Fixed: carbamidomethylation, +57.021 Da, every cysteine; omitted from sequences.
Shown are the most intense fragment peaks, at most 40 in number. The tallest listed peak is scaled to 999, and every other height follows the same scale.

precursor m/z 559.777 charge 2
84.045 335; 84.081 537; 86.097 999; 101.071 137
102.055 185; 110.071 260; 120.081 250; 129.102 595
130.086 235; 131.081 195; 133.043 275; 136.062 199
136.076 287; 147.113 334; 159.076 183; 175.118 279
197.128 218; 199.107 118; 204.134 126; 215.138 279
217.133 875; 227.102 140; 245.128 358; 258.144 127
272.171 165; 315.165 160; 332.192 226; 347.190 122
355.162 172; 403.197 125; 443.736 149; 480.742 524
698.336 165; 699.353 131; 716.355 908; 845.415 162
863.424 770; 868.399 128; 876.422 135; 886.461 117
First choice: GTPFGTPEQGK
Estimated probability: 0.99
Elemental formula: C49H75N13O17; Theoretical neutral mass: 1117.5404 Da; Bond coverage: 6 of 10; Protein match: ORM1-like protein 3,ORM1-like protein 2,ORM1-like protein,ORM1-like protein 1 (MEDL_8380, A0A8S3QCA2); Position in protein: 69-79; Neutral mass: 1117.539 Da; Residues whose order the peaks leave open: G1-T2, G5-E8
Annotated peaks: y1 at 147.113; y2 at 204.134; y3 at 332.192; y7 at 716.355; y8 at 863.424; y9++ at 480.742; b2 at 159.076; b4 at 403.197; y1-H2O at 129.102; y1-NH3 at 130.086; y3-NH3 at 315.165; y8-H2O at 845.415; a2 at 131.081; PEQ internal at 355.162; Imm-E-H2O at 84.045; Imm-K-NH3 at 84.081; Imm-Q at 101.071; Imm-E at 102.055; Imm-F at 120.081

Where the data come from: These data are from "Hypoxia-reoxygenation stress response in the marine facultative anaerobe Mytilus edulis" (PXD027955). Biological source: Mytilus edulis. Experimental condition: material: digestive gland mitochondria; extract: phosphoprotein enrichment; treatment: normoxic control. The digestion used trypsin. The peptides were measured on Q Exactive.